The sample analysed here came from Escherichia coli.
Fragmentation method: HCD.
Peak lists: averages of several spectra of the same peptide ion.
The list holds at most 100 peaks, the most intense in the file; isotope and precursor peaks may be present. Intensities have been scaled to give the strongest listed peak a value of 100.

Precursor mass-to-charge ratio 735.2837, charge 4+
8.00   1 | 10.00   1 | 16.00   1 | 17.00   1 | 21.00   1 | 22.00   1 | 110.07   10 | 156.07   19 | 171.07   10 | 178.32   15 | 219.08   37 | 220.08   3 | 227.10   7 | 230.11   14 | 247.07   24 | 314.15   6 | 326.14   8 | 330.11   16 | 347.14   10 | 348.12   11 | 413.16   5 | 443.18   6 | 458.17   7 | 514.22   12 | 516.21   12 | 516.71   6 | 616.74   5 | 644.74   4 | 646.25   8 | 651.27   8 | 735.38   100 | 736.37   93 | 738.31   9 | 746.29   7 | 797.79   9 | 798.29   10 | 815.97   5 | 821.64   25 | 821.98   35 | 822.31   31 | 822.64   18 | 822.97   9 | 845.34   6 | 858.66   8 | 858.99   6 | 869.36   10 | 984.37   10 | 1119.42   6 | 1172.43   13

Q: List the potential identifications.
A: DMTQPEGEHSAHEGMEGMDMSHAESAH
Probability correct: 99%
Other possibilities: none found

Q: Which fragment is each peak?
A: 156.07 is y1, 227.10 is y2, 314.15 is y3, 443.18 is y4, 514.22 is y5, 651.27 is y6, 326.14 is y6²⁺, 738.31 is y7, 869.36 is y8, 984.37 is y9, 1172.43 is y11, 746.29 is y21³⁺, 821.64 is y23³⁺, 247.07 is b2, 348.12 is b3, 330.11 is b3-H2O, 458.17 is b4-H2O, 219.08 is a2, 230.11 is int. TQ, 413.16 is int. PEGE, 110.07 is immonium H, 220.08 is a2+i, 821.98 is y23³⁺+i, 822.31 is y23³⁺+2i, 822.64 is y23³⁺+3i

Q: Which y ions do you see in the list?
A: y1, y2, y3, y4, y5, y6, y7, y8, y9, y11, y21 and y23.

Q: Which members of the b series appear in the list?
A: b2 and b3.

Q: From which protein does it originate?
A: Cytochrome bo(3) ubiquinol oxidase subunit 2 (cyoA, P0ABJ1), residues 289 to 315.

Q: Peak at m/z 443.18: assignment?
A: It is y4 at m/z 443.18: the last 4 residues (ESAH), charge 1+.